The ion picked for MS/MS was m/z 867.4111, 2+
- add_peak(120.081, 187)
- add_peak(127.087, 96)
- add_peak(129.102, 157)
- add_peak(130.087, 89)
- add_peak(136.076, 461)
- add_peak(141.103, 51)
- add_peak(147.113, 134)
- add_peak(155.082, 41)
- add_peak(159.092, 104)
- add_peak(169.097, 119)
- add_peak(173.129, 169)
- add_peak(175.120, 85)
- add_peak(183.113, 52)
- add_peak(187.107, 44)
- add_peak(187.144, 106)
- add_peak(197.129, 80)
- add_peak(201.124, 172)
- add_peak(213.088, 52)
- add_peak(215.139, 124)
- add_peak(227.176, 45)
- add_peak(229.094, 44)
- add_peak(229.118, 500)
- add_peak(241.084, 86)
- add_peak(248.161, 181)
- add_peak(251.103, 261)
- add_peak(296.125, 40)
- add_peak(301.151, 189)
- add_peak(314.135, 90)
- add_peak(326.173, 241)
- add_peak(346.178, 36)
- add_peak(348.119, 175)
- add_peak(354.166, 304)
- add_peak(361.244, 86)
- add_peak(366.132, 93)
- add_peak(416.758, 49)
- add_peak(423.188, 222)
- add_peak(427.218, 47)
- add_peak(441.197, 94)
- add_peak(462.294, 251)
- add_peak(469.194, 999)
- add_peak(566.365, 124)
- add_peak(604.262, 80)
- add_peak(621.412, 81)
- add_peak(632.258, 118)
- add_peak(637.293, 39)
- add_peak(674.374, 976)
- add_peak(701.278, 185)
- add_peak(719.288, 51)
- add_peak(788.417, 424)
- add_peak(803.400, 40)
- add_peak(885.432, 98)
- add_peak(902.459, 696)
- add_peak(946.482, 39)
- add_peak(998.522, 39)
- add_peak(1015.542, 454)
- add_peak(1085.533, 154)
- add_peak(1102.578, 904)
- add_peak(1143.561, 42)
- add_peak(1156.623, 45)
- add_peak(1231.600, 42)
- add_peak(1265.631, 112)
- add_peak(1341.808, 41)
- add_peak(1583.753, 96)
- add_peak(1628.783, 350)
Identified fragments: y1 +K at 147.113, y2 +T at 248.161, y3 +L at 361.244, y4 +T at 462.294, y6 +PD at 674.374, y7 +N at 788.417, y8 +N at 902.459, y9 +L at 1015.542, y10 +S at 1102.578, y11 +Y at 1265.631, b2 +[-17.0265]-QE at 241.084, b3 +I at 354.166, b4 +D at 469.194, b5 +Y at 632.258, b6 +S at 719.288, y1-H2O at 129.102, y1-NH3 at 130.087, y8-NH3 at 885.432, y9-NH3 at 998.522, b6-H2O at 701.278, a2 at 213.088, a3 at 326.173, a4 at 441.197, a5 at 604.262, internal-SL-CO at 173.129, internal-SL-H2O at 183.113, internal-TL-CO at 187.144, internal-TL-H2O at 197.129, internal-SL at 201.124, internal-TL at 215.139, internal-NN at 229.094, internal-ID at 229.118, internal-YS at 251.103, internal-PDT-H2O at 296.125, internal-PDT at 314.135, internal-DYS-H2O at 348.119, internal-DYS at 366.132, internal-PDTL at 427.218, imm. Y at 136.076
Interpretation: [-17.0265]-QEIDYSLNNPDTLTK, 99%
Chemical formula: C75H116N18O29
Explained intensity: 80%
Bonds covered: 12 of 14
Protein match: Curved DNA-binding protein (SMACR_01860, A0A8S8ZYR5)
Position in protein: 8-22
Protein's organism: Sordaria macrospora
Neutral mass: 1732.808 Da
Stretches of unproven order: Q1-E2, P10-D11

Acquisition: Derived from Sordaria macrospora. Protein digestion was performed with trypsin. Measured on Q Exactive HF. Peaks come from MaxQuant's processed lists, in which most multiply charged fragments are given as 1+.